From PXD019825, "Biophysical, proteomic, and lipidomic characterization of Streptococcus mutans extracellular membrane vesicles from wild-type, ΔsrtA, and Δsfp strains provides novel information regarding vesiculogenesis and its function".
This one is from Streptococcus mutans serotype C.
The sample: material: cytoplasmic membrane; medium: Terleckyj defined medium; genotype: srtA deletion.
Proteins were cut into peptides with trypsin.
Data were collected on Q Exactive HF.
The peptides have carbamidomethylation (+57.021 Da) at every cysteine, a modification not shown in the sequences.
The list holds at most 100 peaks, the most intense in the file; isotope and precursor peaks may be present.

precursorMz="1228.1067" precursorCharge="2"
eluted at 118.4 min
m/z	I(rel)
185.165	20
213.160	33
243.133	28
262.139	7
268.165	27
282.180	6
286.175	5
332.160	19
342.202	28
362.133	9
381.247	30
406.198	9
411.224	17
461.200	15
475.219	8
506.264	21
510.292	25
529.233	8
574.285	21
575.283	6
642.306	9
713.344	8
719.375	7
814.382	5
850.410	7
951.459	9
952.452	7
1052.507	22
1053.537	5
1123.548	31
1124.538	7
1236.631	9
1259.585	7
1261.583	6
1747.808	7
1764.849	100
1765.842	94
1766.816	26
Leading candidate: VLEYSVPSTNEIATTMNVMLDK
Confidence: firm, 99%
Modifications: none | Elemental formula: C106H175N25O37S2 | Calculated monoisotopic mass: 2454.2022 Da | Precursor error: -1.4 ppm | Intensity explained: 70% | Protein's organism: Streptococcus mutans | Residues the ladder does not order: V1-L2, Y4-V6, P7-E11, N17-V18, M19-L20, D21-K22
Peak assignments: 262.139 = y2 | 506.264 = y4 | 719.375 = y6 | 850.410 = y7 | 951.459 = y8 | 1052.507 = y9 | 1123.548 = y10 | 1236.631 = y11 | 1764.849 = y16 | 213.160 = b2 | 342.202 = b3 | 1747.808 = y16-NH3 | 574.285 = b5-H2O | 185.165 = a2 | 243.133 = int(LE) | 268.165 = int(IAT-H2O) | 286.175 = int(IAT) | 406.198 = int(LEY) | 642.306 = int(PSTNEI) | 575.283 = b5-H2O isotope | 1765.842 = y16 isotope